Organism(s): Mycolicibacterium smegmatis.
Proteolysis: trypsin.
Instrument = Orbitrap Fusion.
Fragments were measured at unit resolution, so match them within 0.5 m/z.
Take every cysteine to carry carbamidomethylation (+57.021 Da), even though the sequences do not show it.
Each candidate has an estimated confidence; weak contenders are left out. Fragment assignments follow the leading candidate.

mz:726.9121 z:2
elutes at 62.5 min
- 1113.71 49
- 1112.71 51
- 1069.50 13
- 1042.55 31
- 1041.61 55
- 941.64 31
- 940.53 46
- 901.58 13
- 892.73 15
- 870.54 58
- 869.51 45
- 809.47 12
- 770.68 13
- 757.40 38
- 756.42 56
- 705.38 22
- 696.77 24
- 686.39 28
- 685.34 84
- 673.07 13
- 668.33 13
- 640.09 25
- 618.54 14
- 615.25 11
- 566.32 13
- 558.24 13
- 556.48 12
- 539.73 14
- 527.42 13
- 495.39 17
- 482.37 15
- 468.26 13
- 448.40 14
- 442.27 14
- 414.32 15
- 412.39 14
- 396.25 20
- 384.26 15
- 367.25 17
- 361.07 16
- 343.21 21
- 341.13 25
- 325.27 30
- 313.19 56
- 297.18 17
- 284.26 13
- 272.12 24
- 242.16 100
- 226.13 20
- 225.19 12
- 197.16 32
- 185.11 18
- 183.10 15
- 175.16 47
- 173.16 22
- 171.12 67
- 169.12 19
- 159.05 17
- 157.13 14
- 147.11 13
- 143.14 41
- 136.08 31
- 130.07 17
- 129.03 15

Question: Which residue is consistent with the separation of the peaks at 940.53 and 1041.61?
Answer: Peak-to-peak difference 101.08; matches threonine (T), residue mass 101.05.

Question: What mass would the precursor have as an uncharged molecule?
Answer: Mass (neutral) 1451.810 Da, computed as (m/z − 1.00728) × 2.

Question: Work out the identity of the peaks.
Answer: 175.16 y1, 361.07 y3, 685.34 y6, 756.42 y7, 869.51 y8, 940.53 y9, 1041.61 y10, 1112.71 y11, 171.12 b2, 242.16 b3, 341.13 b4, 412.39 b5, 157.13 y1-H2O, 343.21 y3-H2O, 668.33 y6-NH3, 495.39 b6-H2O, 566.32 b7-H2O, 143.14 a2, 313.19 a4, 384.26 a5, 686.39 y6 isotope, 941.64 y9 isotope, 1042.55 y10 isotope

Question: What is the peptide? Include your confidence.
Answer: AVAVATALAPLNGER, high, 99%

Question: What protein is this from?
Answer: Modulator of DNA gyrase (MSMEG_4464, A0R0P9), residues 95 to 109.

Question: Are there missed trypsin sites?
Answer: Missed sites: 0.

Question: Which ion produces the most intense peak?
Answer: m/z 242.16 is assigned as b3, that is, the first 3 residues (AVA), charge 1+.

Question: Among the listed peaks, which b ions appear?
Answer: b2, b3, b4 and b5.